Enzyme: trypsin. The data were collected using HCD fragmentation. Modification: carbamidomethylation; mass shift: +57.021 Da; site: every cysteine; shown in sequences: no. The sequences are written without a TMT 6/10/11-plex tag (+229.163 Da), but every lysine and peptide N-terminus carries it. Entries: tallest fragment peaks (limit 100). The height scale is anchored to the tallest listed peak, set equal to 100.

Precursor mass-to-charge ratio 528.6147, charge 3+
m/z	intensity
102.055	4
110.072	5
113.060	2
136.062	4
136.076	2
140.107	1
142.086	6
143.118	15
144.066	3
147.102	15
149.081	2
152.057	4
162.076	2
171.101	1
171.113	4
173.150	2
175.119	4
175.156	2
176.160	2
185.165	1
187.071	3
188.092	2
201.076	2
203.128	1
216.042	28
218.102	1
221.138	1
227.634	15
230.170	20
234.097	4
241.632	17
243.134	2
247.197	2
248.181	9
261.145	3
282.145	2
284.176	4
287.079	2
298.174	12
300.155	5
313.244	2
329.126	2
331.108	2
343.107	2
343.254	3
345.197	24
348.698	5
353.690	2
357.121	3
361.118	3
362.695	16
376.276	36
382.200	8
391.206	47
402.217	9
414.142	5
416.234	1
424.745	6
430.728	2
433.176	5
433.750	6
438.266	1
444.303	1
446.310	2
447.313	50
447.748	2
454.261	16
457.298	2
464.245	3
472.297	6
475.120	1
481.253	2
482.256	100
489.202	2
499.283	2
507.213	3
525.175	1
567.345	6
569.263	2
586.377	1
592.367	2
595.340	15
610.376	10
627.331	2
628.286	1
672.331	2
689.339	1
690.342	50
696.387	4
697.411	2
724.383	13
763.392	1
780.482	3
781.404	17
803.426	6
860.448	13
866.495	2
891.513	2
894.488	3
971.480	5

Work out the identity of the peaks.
{"b2": 482.26, "y3": 690.34, "y2": 447.31, "b5++": 391.21, "y1": 376.28, "Y(ph) immonium": 216.04, "b1": 345.20, "intact tag": 230.17, "b2++": 241.63, "b5": 781.40, "a2": 454.26, "b4++": 362.70, "b3": 595.34, "int(GL-CO)": 143.12, "b4": 724.38, "y5": 860.45, "b3++": 298.17, "y4++": 402.22, "b5-H2O++": 382.20, "a3": 567.35, "y4": 803.43, "y6-H2O": 971.48, "int(GLY[Phospho])": 414.14, "int(LEG)": 300.16, "H immonium": 110.07, "int(GL)": 171.11, "a4": 696.39, "E immonium": 102.06, "int(LY[Phospho])": 357.12, "b2-H2O": 464.25, "int(EG)": 187.07, "b6": 894.49, "y5++": 430.73, "int(LE)": 243.13, "Y immonium": 136.08, "int(LY[Phospho]-CO)": 329.13, "y3-H2O": 672.33, "b7++": 569.26, "int(LEG-H2O)": 282.15, "a6": 866.50, "b4-H2O++": 353.69, "b6++": 447.75, "b5-H2O": 763.39}

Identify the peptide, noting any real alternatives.
DHLEGLY[Phospho]AK [very high, 99%]